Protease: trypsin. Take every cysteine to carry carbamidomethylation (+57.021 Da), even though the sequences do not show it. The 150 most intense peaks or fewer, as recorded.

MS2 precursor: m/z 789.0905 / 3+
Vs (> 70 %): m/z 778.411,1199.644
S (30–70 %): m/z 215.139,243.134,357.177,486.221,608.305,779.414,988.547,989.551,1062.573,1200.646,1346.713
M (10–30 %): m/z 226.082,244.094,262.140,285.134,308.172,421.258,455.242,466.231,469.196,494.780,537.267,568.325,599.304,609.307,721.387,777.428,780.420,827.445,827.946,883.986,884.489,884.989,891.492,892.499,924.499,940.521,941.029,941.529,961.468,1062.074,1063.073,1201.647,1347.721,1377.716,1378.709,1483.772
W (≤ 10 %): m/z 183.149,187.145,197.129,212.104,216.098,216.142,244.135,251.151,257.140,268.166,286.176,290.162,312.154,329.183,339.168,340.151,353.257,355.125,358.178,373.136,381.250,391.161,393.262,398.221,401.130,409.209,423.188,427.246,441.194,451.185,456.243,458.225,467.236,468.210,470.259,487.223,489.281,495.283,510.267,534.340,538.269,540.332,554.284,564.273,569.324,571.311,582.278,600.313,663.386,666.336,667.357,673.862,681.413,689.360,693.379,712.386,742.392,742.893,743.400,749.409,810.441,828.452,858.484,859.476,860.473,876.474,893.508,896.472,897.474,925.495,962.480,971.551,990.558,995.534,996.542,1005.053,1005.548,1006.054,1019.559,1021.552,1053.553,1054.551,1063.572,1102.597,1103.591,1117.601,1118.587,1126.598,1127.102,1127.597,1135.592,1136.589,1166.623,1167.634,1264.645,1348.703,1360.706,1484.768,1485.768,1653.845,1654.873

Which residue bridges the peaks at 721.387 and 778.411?
The two peaks differ by 57.024; this matches glycine (G), residue mass 57.021.

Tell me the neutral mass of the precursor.
2364.250 Da [(m/z − 1.00728) × 3].

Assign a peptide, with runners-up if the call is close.
#1 LENEILGLHFPNPLGLAAGFDK | 99%

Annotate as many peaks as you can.
y2 = 262.140, y3 = 409.209, y4 = 466.231, y5 = 537.267, y6 = 608.305, y7 = 721.387, y8 = 778.411, y9 = 891.492, y10 = 988.547, y10^2 = 494.780, y11 = 1102.597, y12 = 1199.644, y13 = 1346.713, y13^2 = 673.862, y14 = 1483.772, y14^2 = 742.392, y16^2 = 827.445, y17^2 = 883.986, y18^2 = 940.521, y19^2 = 1005.053, y20^2 = 1062.074, y21^2 = 1126.598, b2 = 243.134, b3 = 357.177, b4 = 486.221, b5 = 599.304, b6 = 712.386, b9 = 1019.559, b10 = 1166.623, b12 = 1377.716, b12^2 = 689.360, y19-NH3^2 = 996.542, y20-NH3^2 = 1053.553, b3-H2O = 339.168, b3-NH3 = 340.151, b4-H2O = 468.210, b4-NH3 = 469.196, b5-NH3 = 582.278, b12-NH3 = 1360.706, a2 = 215.139, a3 = 329.183, a4 = 458.225, a5 = 571.311, internal-PN = 212.104, internal-EN-CO = 216.098, internal-EN-H2O = 226.082, internal-EN = 244.094, internal-LH = 251.151, internal-HF-CO = 257.140, internal-PLG = 268.166, internal-HF = 285.134, internal-GLH = 308.172, internal-ENE-H2O = 355.125, internal-ENE = 373.136, internal-PLGL = 381.250, internal-AGFD = 391.161, internal-LHF = 398.221, internal-LGLH = 421.258, internal-GLHF = 455.242, internal-NEIL = 470.259, a2 M+1 = 216.142, b2 M+1 = 244.135, b3 M+1 = 358.178, internal-GLHF M+1 = 456.243, y4 M+1 = 467.236, b4 M+1 = 487.223, y10^2 M+1 = 495.283, y5 M+1 = 538.269, b5 M+1 = 600.313, y6 M+1 = 609.307, y14^2 M+1 = 742.893, y14^2 M+2 = 743.400, y8 M+1 = 779.414, y8 M+2 = 780.420, y16^2 M+1 = 827.946, y16^2 M+2 = 828.452, y17^2 M+1 = 884.489, y17^2 M+2 = 884.989, y9 M+1 = 892.499, y9 M+2 = 893.508, y18^2 M+1 = 941.029, y18^2 M+2 = 941.529, y10 M+1 = 989.551, y10 M+2 = 990.558, y19^2 M+1 = 1005.548, y19^2 M+2 = 1006.054, y20^2 M+1 = 1062.573, y20^2 M+2 = 1063.073, y20^2 M+3 = 1063.572, y11 M+1 = 1103.591, y21^2 M+1 = 1127.102, y21^2 M+2 = 1127.597, b10 M+1 = 1167.634, y12 M+1 = 1200.646, y12 M+2 = 1201.647, y13 M+1 = 1347.721, b12 M+1 = 1378.709, y14 M+1 = 1484.768, y14 M+2 = 1485.768

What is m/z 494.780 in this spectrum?
The peak at m/z 494.780 belongs to y10^2, i.e. the last 10 residues (PLGLAAGFDK), charge 2+.

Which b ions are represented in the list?
b2, b3, b4, b5, b6, b9, b10 and b12.